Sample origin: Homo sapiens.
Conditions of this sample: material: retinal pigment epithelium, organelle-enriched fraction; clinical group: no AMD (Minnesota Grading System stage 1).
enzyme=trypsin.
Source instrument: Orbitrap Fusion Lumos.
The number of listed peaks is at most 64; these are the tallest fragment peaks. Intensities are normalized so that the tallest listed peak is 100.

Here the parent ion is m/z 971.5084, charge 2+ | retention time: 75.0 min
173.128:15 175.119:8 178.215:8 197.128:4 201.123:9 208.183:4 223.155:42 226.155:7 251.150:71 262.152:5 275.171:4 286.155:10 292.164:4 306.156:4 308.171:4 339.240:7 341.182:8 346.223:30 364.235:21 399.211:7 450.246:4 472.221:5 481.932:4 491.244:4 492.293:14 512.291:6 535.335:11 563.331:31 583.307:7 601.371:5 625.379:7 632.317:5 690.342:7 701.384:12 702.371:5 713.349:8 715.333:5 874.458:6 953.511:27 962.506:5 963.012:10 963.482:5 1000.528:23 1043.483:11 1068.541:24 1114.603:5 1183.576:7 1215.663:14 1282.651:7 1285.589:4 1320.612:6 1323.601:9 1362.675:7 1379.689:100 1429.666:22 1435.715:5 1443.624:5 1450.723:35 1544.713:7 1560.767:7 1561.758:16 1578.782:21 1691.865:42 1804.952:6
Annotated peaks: 175.119 (y1) | 197.128 (internal PV) | 223.155 (a2) | 251.150 (b2) | 262.152 (y2) | 346.223 (b3-H2O) | 364.235 (b3) | 399.211 (y3) | 492.293 (b4) | 512.291 (y4) | 535.335 (a5) | 563.331 (b5) | 625.379 (y5) | 690.342 (y12(2+)) | 953.511 (y8) | 962.506 (prec-H2O(2+)) | 963.012 (prec-H2O(2+) iso1) | 1068.541 (y9) | 1183.576 (y10) | 1282.651 (y11) | 1362.675 (y12-NH3) | 1379.689 (y12) | 1450.723 (y13) | 1560.767 (y14-H2O) | 1561.758 (y14-NH3) | 1578.782 (y14) | 1691.865 (y15) | 1804.952 (y16)
Likeliest peptide: HLLQAPVDDAQEILHSR, probability 0.99
Modified residues: none | Formula: C84H136N26O27 | Monoisotopic mass: 1941.0068 Da | Precursor mass error: -2.4 ppm | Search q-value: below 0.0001 | Protein match: Protein transport protein Sec23A (SEC23A, Q15436) | Position in protein: 683-699 | Species: Homo sapiens | Measured neutral mass: 1941.002 Da | Residues whose order the peaks leave open: A10-E12